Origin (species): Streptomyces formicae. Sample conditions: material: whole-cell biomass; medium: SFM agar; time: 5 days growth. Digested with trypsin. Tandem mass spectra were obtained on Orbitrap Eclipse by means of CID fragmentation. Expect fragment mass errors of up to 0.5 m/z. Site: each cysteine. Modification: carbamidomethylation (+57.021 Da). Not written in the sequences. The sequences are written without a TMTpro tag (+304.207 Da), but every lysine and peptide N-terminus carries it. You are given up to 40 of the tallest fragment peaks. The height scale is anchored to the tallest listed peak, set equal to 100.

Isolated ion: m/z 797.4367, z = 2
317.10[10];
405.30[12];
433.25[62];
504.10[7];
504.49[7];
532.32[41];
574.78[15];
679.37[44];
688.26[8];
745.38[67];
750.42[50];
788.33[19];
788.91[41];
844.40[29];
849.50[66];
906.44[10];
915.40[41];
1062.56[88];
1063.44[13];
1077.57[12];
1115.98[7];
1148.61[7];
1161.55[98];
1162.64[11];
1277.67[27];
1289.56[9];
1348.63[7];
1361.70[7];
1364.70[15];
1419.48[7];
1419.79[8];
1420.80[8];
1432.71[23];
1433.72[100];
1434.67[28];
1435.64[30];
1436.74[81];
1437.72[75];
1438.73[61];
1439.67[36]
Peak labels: {"y3": 317.10, "y7": 688.26, "y8": 745.38, "y9": 844.40, "y10": 915.40, "y11": 1062.56, "y12": 1161.55, "b1": 433.25, "b2": 532.32, "b3": 679.37, "b4": 750.42, "b5": 849.50, "b6": 906.44, "b8": 1077.57, "b9": 1148.61, "b10": 1277.67, "b11": 1348.63, "b12": 1419.79, "a1": 405.30, "a2": 504.49, "precursor-H2O²⁺": 788.33, "y11+i": 1063.44, "y12+i": 1162.64, "b12+i": 1420.80}
Rank 1: QVFAVGGNAEAAR - 99%
Modified residues: only the fixed ones
Monoisotopic mass: 1592.8595 Da
Mass error: -0.4 ppm
Explained intensity: 58%
Source protein: Xylose transport system permease protein XylH (KY5_6185, A0A291QIC6)
Location: 300-312
Species: Streptomyces formicae
Stretches of unproven order: G7-N8